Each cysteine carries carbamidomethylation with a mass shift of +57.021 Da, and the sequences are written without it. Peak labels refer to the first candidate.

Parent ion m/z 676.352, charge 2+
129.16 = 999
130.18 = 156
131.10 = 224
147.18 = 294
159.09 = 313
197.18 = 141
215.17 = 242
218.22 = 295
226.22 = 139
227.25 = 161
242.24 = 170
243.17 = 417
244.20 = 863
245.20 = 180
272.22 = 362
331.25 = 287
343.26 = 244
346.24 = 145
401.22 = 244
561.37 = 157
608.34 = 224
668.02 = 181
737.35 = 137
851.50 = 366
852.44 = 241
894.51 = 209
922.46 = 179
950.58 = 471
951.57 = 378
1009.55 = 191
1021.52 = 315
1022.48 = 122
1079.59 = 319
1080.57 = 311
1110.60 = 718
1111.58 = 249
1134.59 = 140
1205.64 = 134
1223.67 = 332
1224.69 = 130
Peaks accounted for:
147.18 y1 +K
218.22 y2 +A
331.25 y3 +L
561.37 y5 +MV
894.51 y8 +SMD
1009.55 y9 +D
1110.60 y10 +T
1223.67 y11 +L
242.24 b2 +KL
343.26 b3 +T
922.46 b8
1021.52 b9 +V
1134.59 b10 +L
1205.64 b11 +A
129.16 y1-18
1022.48 b9 13C
1111.58 y10 13C
1224.69 y11 13C
Candidate: KLTDSMDMVLAK, very strong, 99%
PTMs: none | Molecular formula: C57H102N14O19S2 | Protein: Nebulin (NEB, P20929) | Taxon: Homo sapiens | Measured neutral mass: 1350.689 Da

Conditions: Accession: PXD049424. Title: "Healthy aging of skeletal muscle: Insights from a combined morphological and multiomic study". The sample was obtained from Homo sapiens. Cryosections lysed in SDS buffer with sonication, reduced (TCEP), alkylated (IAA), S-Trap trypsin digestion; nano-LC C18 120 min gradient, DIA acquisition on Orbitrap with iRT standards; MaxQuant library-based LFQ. Sample conditions: material: skeletal muscle biopsy; clinical group: healthy (no neuromuscular disorder); extract: whole tissue protein lysate, tryptic digest. Enzyme used for proteolysis: trypsin. The measurements used Orbitrap Fusion Lumos as the mass spectrometer and HCD for fragmentation. Fragment tolerance: 0.5 m/z.